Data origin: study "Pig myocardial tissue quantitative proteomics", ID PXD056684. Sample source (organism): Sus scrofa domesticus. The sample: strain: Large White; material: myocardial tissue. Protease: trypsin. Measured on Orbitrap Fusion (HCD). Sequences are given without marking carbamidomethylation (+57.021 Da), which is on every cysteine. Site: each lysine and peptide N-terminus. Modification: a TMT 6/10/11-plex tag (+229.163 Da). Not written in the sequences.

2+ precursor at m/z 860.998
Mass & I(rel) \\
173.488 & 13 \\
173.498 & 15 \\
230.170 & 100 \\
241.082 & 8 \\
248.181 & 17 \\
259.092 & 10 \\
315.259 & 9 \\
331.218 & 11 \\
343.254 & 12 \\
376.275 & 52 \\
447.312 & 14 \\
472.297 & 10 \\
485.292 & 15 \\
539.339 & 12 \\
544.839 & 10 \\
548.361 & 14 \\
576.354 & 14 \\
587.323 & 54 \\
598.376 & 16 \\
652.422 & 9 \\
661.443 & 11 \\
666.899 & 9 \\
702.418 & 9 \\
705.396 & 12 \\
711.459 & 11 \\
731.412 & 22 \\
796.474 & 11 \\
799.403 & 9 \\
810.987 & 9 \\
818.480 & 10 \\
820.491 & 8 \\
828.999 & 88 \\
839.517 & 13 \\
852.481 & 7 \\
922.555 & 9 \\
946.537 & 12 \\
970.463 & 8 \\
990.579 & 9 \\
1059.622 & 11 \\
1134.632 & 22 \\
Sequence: TM[Oxidation]AILQIEAEK
Assignment confidence: 0.98
Mods: oxidation on M2
Molecular formula: C70[13C]8H135N15[15N]2O23S
Calculated mass: 1719.9847 Da
Backbone bonds with an ion: 7 of 10
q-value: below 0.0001
From protein: NADH dehydrogenase [ubiquinone] 1 beta subcomplex subunit 5, mitochondrial (NDUFB5, A0A8D0U647)
Position in protein: 136-146
Observed mass: 1719.981 Da
Order taken from the database: M2-I4, A9-E10
Labelled peaks: {"y1 +K": 376.28, "y3 +AE": 576.35, "y4 +E": 705.40, "y5 +I": 818.48, "y6 +Q": 946.54, "y7 +L": 1059.62, "b1 +T": 331.22, "b3-CH4SO": 485.29, "b4-CH4SO": 598.38, "b5-CH4SO": 711.46, "b6-CH4SO": 839.52, "precursor-CH4SO²⁺": 829.00, "precursor-NH3²⁺": 852.48, "intact tag": 230.17}